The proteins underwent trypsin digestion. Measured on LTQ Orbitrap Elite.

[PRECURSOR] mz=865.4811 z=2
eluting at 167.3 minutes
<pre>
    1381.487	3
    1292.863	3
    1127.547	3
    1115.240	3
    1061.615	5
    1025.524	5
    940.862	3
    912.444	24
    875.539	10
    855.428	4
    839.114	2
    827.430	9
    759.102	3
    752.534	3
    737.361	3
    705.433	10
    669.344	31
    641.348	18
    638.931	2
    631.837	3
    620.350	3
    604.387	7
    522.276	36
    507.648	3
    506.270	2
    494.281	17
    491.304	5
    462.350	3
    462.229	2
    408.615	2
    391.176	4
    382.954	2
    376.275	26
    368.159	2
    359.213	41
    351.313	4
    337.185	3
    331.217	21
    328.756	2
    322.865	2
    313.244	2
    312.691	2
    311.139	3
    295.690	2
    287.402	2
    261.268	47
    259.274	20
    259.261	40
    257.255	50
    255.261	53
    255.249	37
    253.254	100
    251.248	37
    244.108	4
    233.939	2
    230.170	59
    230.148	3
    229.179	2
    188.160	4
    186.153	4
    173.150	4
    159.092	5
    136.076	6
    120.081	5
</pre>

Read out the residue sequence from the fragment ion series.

Taking the precursor at m/z 865.4811 with its charge of 2+, we get a neutral mass of 1728.948 Da.

y fragments, read from the C-terminus, starting with one water and one proton (19.018):
y1 376.275: +357.257 = K(+229.16)
y2 491.304: +115.029 = D
y3 604.387: +113.083 = L/I
y4 705.433: +101.046 = T
y6 875.539: +170.106 = tentatively A + V, or G + L/I, order unknown
y7 1061.615: +186.076 = W
Interval from the last y ion to the full peptide (MH+): 668.34 = an unresolved gap

b-ion ladder, read starting at the N-terminus, from a single proton (1.007):
b1 359.213: +358.206 = E with the terminal +229.16
b2 522.276: +163.063 = Y
b3 669.344: +147.068 = F
b4 855.428: +186.084 = W
b5 912.444: +57.016 = G
b6 1025.524: +113.080 = L/I

The matched peptide is (tmt)-EYFWGITLDK(tmt), calculated mass 1728.949 Da. Note that the steps do not separate L from I.

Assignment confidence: 99%
Ions assigned: cleaved tag at 230.170 | b1 at 359.213 | b2 at 522.276 | b3 at 669.344 | y1 at 376.275 | b5 at 912.444 | a1 at 331.217 | a3 at 641.348 | a2 at 494.281 | y6 at 875.539 | y4 at 705.433 | a4 at 827.430 | y3 at 604.387 | imm(Y) at 136.076 | imm(F) at 120.081 | imm(W) at 159.092 | y7 at 1061.615 | y2 at 491.304 | b6 at 1025.524 | FWG internal at 391.176 | b4 at 855.428